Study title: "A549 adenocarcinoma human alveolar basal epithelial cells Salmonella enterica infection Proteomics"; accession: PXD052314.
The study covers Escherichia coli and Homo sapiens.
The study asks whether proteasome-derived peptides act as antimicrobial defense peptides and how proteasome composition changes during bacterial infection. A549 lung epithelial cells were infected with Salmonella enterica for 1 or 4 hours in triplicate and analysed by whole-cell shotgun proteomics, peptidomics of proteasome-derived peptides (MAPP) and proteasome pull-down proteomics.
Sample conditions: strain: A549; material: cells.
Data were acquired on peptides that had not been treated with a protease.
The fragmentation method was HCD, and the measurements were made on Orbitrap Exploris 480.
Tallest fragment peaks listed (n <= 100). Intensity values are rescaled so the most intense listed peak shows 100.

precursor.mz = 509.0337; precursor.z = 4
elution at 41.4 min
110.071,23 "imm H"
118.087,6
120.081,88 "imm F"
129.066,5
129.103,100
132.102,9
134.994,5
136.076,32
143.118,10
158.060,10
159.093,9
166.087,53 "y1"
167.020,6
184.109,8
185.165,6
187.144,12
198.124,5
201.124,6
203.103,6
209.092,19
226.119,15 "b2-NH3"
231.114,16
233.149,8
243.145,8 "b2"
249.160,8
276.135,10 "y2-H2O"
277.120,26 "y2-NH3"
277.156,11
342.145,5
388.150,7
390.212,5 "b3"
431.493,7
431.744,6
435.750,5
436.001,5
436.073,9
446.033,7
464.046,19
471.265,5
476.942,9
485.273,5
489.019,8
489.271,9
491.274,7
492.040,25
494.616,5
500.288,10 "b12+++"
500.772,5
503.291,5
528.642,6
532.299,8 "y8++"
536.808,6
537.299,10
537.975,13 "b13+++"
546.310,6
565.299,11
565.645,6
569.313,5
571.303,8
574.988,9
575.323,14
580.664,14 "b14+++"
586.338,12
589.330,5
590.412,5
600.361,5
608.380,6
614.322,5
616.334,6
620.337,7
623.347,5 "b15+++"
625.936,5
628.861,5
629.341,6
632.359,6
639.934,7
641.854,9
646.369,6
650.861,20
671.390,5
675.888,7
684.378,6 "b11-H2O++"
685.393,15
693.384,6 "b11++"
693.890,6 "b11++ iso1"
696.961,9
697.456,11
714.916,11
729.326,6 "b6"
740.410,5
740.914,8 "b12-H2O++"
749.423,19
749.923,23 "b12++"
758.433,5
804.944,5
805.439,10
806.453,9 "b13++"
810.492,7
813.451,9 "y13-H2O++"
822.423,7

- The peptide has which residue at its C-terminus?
  F, phenylalanine.

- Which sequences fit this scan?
  NKFSHDLKRKMILQQF
Reliability: 0.99

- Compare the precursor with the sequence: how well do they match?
  The theoretical m/z is 509.0333, which gives an error of +0.8 ppm.

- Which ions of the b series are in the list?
  b2, b3, b6, b11, b12, b13, b14 and b15.

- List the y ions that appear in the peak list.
  y1 and y8.